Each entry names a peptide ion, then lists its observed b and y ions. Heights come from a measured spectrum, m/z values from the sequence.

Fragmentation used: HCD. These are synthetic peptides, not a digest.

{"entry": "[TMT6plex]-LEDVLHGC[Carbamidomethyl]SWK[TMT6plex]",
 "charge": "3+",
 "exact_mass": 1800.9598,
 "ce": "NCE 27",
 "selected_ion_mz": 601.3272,
 "x": [502.253, 799.476, 866.439, 468.771, 577.297, 497.282, 587.324, 608.329, 649.387, 562.355, 686.392, 376.276, 809.418, 620.813, 558.795, 1003.498, 472.297, 665.842, 713.853, 936.535, 730.364, 343.254, 405.212],
 "intensity": [100, 98, 97, 96, 65, 60, 56, 53, 50, 37, 37, 35, 30, 25, 8, 6, 5, 5, 5, 5, 3, 2, 2],
 "ion": ["y6(2+)", "b5", "y5", "b6(2+)", "b8(2+)", "b7(2+)", "b3", "y8(2+)", "y3", "y2", "b4", "y1", "y4", "b9(2+)", "y7(2+)", "y6", "b2", "y9(2+)", "b10(2+)", "b6", "y10(2+)", "b1", "y4(2+)"]}

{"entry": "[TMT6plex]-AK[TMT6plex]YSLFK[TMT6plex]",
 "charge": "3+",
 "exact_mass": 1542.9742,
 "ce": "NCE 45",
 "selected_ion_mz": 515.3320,
 "x": [376.276, 523.344, 454.784, 723.460, 301.207, 636.428, 886.524, 411.268, 329.736, 511.326, 908.561, 658.465, 821.529, 622.394, 584.860, 1021.645, 1168.713],
 "intensity": [100, 91, 77, 66, 61, 54, 38, 30, 27, 24, 18, 16, 15, 11, 7, 7, 2],
 "ion": ["y1", "y2", "b4(2+)", "y4", "b1", "y3", "y5", "b3(2+)", "b2(2+)", "b5(2+)", "b4", "b2", "b3", "y6(2+)", "b6(2+)", "b5", "b6"]}

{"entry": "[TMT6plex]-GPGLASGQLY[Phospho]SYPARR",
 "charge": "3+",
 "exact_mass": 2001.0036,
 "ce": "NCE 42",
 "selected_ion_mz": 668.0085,
 "x": [554.350, 175.119, 625.387, 441.266, 250.159, 897.499, 712.419, 769.441, 499.310, 287.192, 375.206, 331.690, 749.405, 992.435, 1010.583, 402.257, 496.721, 662.373, 1105.519, 331.220, 553.263, 645.803, 1377.631, 166.114, 384.244, 724.838, 1253.613, 201.632],
 "intensity": [100, 75, 75, 69, 51, 42, 29, 29, 28, 27, 16, 14, 11, 9, 7, 6, 6, 6, 5, 4, 4, 4, 3, 2, 2, 2, 2, 1],
 "ion": ["b4", "y1", "b5", "b3", "y4(2+)", "b8", "b6", "b7", "y4", "b1", "y6(2+)", "y5(2+)", "y6", "y7", "b9", "y3", "y7(2+)", "y5", "y8", "y2", "y8(2+)", "y10(2+)", "y11", "y2(2+)", "b2", "y12(2+)", "b10", "y3(2+)"]}

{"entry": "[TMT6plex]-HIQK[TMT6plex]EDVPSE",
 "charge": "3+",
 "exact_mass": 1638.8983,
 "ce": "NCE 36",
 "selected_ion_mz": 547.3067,
 "x": [605.353, 654.887, 332.145, 235.092, 367.229, 148.060, 304.690, 480.313, 483.318, 547.840, 746.930],
 "intensity": [100, 27, 21, 7, 5, 3, 2, 2, 2, 2, 1],
 "ion": ["b6(2+)", "b7(2+)", "y3", "y2", "b1", "y1", "b3(2+)", "b2", "b4(2+)", "b5(2+)", "b9(2+)"]}

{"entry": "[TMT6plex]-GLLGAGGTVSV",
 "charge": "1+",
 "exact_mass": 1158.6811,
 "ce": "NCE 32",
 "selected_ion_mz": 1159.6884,
 "x": [513.360, 400.276, 856.509, 641.418, 570.381, 955.577, 698.440, 755.461, 1042.609, 287.192, 760.420, 647.336, 205.118, 873.504],
 "intensity": [100, 90, 83, 78, 77, 52, 39, 38, 29, 26, 4, 3, 2, 1],
 "ion": ["b3", "b2", "b8", "b5", "b4", "b9", "b6", "b7", "b10", "b1", "y9", "y8", "y2", "y10"]}

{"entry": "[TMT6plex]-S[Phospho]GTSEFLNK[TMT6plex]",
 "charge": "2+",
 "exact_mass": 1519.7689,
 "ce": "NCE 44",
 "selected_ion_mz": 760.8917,
 "x": [376.276, 490.319, 603.403, 750.471, 397.169, 879.514, 966.546, 1124.615, 454.190],
 "intensity": [100, 92, 43, 33, 19, 9, 9, 6, 5],
 "ion": ["y1", "y2", "y3", "y4", "b1", "y5", "y6", "y8", "b2"]}

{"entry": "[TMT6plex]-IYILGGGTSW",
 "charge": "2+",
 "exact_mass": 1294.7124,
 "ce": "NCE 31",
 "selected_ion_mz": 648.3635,
 "x": [732.486, 619.402, 903.550, 292.129, 1004.598, 205.097, 846.529, 789.507, 506.318, 1091.630, 343.254, 564.241],
 "intensity": [100, 97, 86, 69, 64, 61, 49, 46, 39, 37, 21, 3],
 "ion": ["b4", "b3", "b7", "y2", "b8", "y1", "b6", "b5", "b2", "b9", "b1", "y6"]}

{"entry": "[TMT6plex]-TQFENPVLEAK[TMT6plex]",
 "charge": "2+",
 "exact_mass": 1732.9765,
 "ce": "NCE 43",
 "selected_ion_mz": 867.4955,
 "x": [459.276, 331.218, 849.430, 447.313, 735.387, 376.276, 606.345, 576.355, 689.440, 885.561, 946.483, 1045.552, 788.508, 999.604, 1158.636, 1287.678, 1128.646, 1275.715],
 "intensity": [100, 76, 76, 75, 64, 61, 51, 36, 33, 32, 16, 14, 7, 6, 4, 4, 2, 2],
 "ion": ["b2", "b1", "b5", "y2", "b4", "y1", "b3", "y3", "y4", "y6", "b6", "b7", "y5", "y7", "b8", "b9", "y8", "y9"]}

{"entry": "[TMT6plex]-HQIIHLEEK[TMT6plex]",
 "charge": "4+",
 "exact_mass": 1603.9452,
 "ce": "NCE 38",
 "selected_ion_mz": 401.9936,
 "x": [376.276, 505.318, 634.361, 367.229, 495.288, 721.456, 608.372, 248.147, 304.690, 747.445, 429.761, 184.118, 442.756, 361.232],
 "intensity": [100, 76, 61, 58, 53, 52, 50, 35, 31, 21, 19, 18, 9, 6],
 "ion": ["y1", "y2", "y3", "b1", "b2", "b4", "b3", "b2(2+)", "b3(2+)", "y4", "b5(2+)", "b1(2+)", "y5(2+)", "b4(2+)"]}

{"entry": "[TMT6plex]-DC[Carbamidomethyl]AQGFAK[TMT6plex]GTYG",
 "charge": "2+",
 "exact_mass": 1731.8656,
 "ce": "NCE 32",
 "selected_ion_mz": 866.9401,
 "x": [747.892, 668.858, 1029.557, 829.424, 704.323, 908.413, 345.197, 979.451, 697.369, 754.430, 825.467, 1388.683, 576.265, 761.345, 505.228, 1157.615, 1228.652, 972.535, 1336.708, 1393.730],
 "intensity": [100, 94, 73, 71, 60, 60, 50, 49, 47, 47, 46, 46, 39, 36, 32, 32, 32, 22, 4, 3],
 "ion": ["b10(2+)", "b8(2+)", "y8", "b11(2+)", "b4", "b6", "b1", "b7", "b9(2+)", "y5", "y6", "y11", "b3", "b5", "b2", "y9", "y10", "y7", "b8", "b9"]}

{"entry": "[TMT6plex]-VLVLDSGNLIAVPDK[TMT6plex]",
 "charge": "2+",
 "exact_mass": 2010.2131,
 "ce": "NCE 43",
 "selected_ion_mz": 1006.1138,
 "x": [588.355, 442.323, 329.239, 376.276, 541.391, 769.502, 1027.599, 654.475, 1140.683, 687.424, 913.556, 758.461, 1253.767, 856.534, 491.303, 1324.804, 871.545],
 "intensity": [100, 96, 87, 85, 67, 45, 40, 22, 19, 15, 12, 11, 11, 9, 8, 7, 2],
 "ion": ["y3", "b2", "b1", "y1", "b3", "b5", "b8", "b4", "b9", "y4", "b7", "y5", "b10", "b6", "y2", "b11", "y6"]}

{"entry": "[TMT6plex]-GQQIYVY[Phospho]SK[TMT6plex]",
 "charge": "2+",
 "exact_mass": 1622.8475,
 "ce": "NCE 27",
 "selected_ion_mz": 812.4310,
 "x": [656.393, 968.469, 706.337, 805.406, 543.309, 819.456, 918.525, 415.250, 463.308, 1081.553, 376.276, 287.192, 1161.554],
 "intensity": [100, 91, 38, 36, 35, 28, 26, 24, 24, 23, 17, 12, 11],
 "ion": ["b4", "y5", "y3", "y4", "b3", "b5", "b6", "b2", "y2", "y6", "y1", "b1", "b7"]}

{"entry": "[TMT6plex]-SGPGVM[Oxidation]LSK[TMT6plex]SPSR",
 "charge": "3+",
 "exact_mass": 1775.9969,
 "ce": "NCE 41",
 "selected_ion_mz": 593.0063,
 "x": [528.298, 627.366, 175.119, 374.224, 317.202, 359.204, 402.250, 502.309, 446.236, 890.526, 1003.610, 445.766, 774.402, 702.398, 730.908, 666.391, 1403.788, 758.434, 801.950, 471.276],
 "intensity": [100, 77, 64, 50, 45, 34, 29, 27, 24, 21, 18, 16, 13, 10, 10, 5, 5, 4, 4, 3],
 "ion": ["b4", "b5", "y1", "b2", "b1", "y3", "y5(2+)", "y7(2+)", "y4", "y6", "y7", "y6(2+)", "b6", "y11(2+)", "y12(2+)", "b9(2+)", "y11", "b11(2+)", "b12(2+)", "b3"]}

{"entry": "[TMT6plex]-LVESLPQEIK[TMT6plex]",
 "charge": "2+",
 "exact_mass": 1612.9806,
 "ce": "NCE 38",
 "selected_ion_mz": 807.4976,
 "x": [343.254, 376.276, 843.514, 658.397, 571.365, 442.323, 489.360, 771.481, 618.402, 1043.630, 956.598, 746.461, 1125.635, 1172.672, 1271.741, 422.260, 996.593, 1238.719, 868.534],
 "intensity": [100, 80, 67, 64, 49, 44, 37, 32, 16, 7, 6, 5, 5, 5, 4, 3, 3, 2, 1],
 "ion": ["b1", "y1", "y5", "b4", "b3", "b2", "y2", "b5", "y3", "y7", "y6", "y4", "b8", "y8", "y9", "y5(2+)", "b7", "b9", "b6"]}